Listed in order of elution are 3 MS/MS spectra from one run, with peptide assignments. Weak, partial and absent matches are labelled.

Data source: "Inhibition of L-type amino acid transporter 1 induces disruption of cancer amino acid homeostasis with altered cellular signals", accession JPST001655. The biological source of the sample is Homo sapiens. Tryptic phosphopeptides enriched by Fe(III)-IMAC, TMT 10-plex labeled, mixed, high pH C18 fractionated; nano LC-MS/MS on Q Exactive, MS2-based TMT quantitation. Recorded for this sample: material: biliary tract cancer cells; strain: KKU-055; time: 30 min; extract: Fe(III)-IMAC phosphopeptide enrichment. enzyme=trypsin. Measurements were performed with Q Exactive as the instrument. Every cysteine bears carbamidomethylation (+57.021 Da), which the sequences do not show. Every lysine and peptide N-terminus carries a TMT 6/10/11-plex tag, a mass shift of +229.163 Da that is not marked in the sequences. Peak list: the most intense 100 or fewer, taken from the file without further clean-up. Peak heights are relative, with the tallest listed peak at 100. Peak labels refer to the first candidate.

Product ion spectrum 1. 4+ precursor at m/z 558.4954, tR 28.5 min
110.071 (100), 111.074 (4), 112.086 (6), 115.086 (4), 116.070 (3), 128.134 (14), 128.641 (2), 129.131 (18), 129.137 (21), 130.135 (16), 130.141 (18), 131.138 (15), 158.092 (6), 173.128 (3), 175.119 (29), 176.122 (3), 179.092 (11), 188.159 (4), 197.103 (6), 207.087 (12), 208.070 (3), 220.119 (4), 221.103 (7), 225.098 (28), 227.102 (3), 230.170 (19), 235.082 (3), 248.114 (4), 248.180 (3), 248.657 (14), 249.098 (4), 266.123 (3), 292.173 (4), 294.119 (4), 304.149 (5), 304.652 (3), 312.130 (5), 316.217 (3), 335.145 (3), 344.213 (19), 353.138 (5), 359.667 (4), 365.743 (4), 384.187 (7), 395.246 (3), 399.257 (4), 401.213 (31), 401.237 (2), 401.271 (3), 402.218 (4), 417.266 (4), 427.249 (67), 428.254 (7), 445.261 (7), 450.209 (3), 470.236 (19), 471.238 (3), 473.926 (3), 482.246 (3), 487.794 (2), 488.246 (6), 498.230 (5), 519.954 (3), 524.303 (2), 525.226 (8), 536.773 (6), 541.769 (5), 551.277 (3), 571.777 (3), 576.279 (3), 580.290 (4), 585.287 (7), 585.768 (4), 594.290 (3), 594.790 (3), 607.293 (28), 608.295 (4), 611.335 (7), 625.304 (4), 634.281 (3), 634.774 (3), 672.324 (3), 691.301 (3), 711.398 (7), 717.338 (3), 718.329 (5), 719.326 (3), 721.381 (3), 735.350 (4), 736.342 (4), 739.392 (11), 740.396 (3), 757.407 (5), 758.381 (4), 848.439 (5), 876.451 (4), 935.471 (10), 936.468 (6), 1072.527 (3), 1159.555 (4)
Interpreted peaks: 175.119 y1 +R, 401.213 y3 +PE, 353.138 y5^2 +HS(ph), 344.213 b1 +N, 525.226 b2 +T(ph), 158.092 y1-NH3, 384.187 y3-NH3, 470.236 y4-H3PO4, 607.293 y5-H3PO4, 304.149 y5-H3PO4^2, 735.350 y6-H3PO4, 848.439 y7-H3PO4, 935.471 y8-H3PO4, 1072.527 y9-H3PO4, 1159.555 y10-H3PO4, 427.249 b2-H3PO4, 524.303 b3-H3PO4, 611.335 b4-H3PO4, 691.301 b4-H2O, 739.392 b5-H3PO4, 876.451 b6-H3PO4, 482.246 b7-H3PO4^2, 316.217 a1, 197.103 int HS-CO, 207.087 int HS-H2O, 225.098 int HS, 227.102 int PE, 266.123 int QH, 294.119 int SHS-H2O, 312.130 int SHS, 450.209 int PSQH, 110.071 Imm-H, 112.086 Imm-R-NH3, 230.170 cleaved tag, 128.134 reporter ion, 129.131 reporter ion, 129.137 reporter ion, 130.135 reporter ion, 130.141 reporter ion, 131.138 reporter ion, 111.074 Imm-H iso1, 176.122 y1 iso1, 304.652 y5-H3PO4^2 iso1, 402.218 y3 iso1, 428.254 b2-H3PO4 iso1, 471.238 y4-H3PO4 iso1, 608.295 y5-H3PO4 iso1, 740.396 b5-H3PO4 iso1, 936.468 y8-H3PO4 iso1
Sequence: NT(ph)PSQHSHSIQHS(ph)PER
Confidence: moderate
Not ruled out: NT(ph)PSQHSHS(ph)IQHSPER - very low
The site of the modification is ambiguous.
Source protein: Bcl-2-associated transcription factor 1 (BCLAF1, Q9NYF8)
Location: 256-271

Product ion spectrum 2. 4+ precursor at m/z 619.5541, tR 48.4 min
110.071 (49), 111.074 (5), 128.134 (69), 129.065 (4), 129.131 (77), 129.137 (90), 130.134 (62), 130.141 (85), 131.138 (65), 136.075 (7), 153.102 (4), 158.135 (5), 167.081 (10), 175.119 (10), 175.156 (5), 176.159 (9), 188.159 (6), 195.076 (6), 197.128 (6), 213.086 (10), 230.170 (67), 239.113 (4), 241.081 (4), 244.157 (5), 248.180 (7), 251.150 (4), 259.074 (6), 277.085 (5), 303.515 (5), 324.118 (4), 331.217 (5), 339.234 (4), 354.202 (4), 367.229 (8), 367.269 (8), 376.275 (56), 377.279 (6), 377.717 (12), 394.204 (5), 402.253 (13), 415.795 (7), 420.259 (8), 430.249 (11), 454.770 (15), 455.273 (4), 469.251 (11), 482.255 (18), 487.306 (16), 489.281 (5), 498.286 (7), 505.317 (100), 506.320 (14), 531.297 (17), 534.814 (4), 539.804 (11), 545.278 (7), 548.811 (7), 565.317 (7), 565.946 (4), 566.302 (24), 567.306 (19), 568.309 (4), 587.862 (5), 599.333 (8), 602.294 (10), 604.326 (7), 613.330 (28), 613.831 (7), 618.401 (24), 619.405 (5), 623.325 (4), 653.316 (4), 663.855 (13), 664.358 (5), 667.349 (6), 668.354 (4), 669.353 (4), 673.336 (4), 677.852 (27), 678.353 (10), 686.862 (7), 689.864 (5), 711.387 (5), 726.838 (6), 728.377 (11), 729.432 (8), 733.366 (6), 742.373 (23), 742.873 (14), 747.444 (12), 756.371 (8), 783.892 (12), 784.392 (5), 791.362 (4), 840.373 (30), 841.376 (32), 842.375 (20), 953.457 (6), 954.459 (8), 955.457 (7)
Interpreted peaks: 376.275 y1 +K, 505.317 y2 +E, 747.444 y4 +EI, 367.229 b1 +H, 482.255 b2 +D, 420.259 b3^2 +K, 726.838 b8^2, 791.362 b9^2 +E, 487.306 y2-H2O, 244.157 y2-H2O^2, 729.432 y4-H2O, 454.770 b4-H3PO4^2, 498.286 b5-H3PO4^2, 548.811 b6-H3PO4^2, 613.330 b7-H3PO4^2, 653.316 b7-H2O^2, 677.852 b8-H3PO4^2, 742.373 b9-H3PO4^2, 339.234 a1, 259.074 int EM(ox)-H2O, 277.085 int EM(ox), 110.071 Imm-H, 230.170 cleaved tag, 128.134 reporter ion, 129.131 reporter ion, 129.137 reporter ion, 130.134 reporter ion, 130.141 reporter ion, 131.138 reporter ion, 111.074 Imm-H iso1, 377.279 y1 iso1, 455.273 b4-H3PO4^2 iso1, 506.320 y2 iso1, 613.831 b7-H3PO4^2 iso1, 678.353 b8-H3PO4^2 iso1, 742.873 b9-H3PO4^2 iso1
Sequence: HDKS(ph)STEEEM(ox)EIEK
Confidence: high
Not ruled out: HDKSS(ph)TEEEM(ox)EIEK - very low
The site of the modification is ambiguous.
PTMs: phosphorylation on S4 and oxidation on M10
Elemental formula: C92[13C]12H171N21[15N]3O40PS
Precursor mass error: +0.7 ppm
Source protein: Golgin subfamily B member 1 (GOLGB1, Q14789)
Location: 135-148

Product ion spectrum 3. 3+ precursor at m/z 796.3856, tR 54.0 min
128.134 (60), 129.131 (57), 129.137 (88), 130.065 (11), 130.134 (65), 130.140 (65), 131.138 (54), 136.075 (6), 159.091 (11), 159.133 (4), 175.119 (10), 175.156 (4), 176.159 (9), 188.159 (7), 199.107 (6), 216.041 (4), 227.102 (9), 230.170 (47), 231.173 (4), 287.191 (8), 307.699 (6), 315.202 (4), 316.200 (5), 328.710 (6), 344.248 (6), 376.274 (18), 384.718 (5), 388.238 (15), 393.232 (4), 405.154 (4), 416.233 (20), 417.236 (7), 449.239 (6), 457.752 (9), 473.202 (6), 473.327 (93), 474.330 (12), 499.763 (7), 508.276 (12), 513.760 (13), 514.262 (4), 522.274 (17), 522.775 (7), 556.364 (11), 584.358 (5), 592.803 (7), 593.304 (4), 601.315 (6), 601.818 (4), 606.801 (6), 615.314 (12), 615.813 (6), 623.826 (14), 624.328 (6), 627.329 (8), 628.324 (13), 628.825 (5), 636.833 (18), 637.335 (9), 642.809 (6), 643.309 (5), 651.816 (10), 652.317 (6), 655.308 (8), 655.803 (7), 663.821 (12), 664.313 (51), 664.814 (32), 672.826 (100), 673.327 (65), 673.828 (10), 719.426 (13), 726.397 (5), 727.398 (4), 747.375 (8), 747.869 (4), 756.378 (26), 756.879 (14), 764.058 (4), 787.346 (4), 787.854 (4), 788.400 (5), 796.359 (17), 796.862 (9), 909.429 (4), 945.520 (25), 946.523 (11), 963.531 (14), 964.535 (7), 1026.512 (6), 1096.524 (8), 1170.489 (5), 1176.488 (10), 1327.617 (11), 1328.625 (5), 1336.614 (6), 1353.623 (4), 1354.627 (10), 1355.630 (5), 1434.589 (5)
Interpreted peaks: 376.274 y1 +K, 473.327 y2 +P, 328.710 b3^2 +RNR, 393.232 b4^2 +E, 457.752 b5^2 +E, 522.274 b6^2 +E, 615.314 b7^2 +W, 672.826 b8^2 +D, 556.364 y3-H3PO4, 719.426 y4-H3PO4, 945.520 y6-H3PO4, 384.718 b4-NH3^2, 449.239 b5-NH3^2, 1026.512 b6-NH3, 513.760 b6-NH3^2, 606.801 b7-NH3^2, 1327.617 b8-NH3, 663.821 b8-H2O^2, 664.313 b8-NH3^2, 199.107 int PE-CO, 227.102 int PE, 136.075 Imm-Y, 159.091 Imm-W, 230.170 cleaved tag, 128.134 reporter ion, 129.131 reporter ion, 129.137 reporter ion, 130.134 reporter ion, 130.140 reporter ion, 131.138 reporter ion, 231.173 cleaved tag iso1, 474.330 y2 iso1, 514.262 b6-NH3^2 iso1, 522.775 b6^2 iso1, 615.813 b7^2 iso1, 664.814 b8-NH3^2 iso1, 673.327 b8^2 iso1, 673.828 b8^2 iso2, 946.523 y6-H3PO4 iso1, 1328.625 b8-NH3 iso1
Sequence: RNREEEWDPEYT(ph)PK
Confidence: very high
PTMs: phosphorylation on T12
Elemental formula: C96[13C]8H158N25[15N]2O35P
Precursor mass error: -0.4 ppm
Source protein: Thyroid hormone receptor-associated protein 3 (THRAP3, Q9Y2W1)
Location: 863-876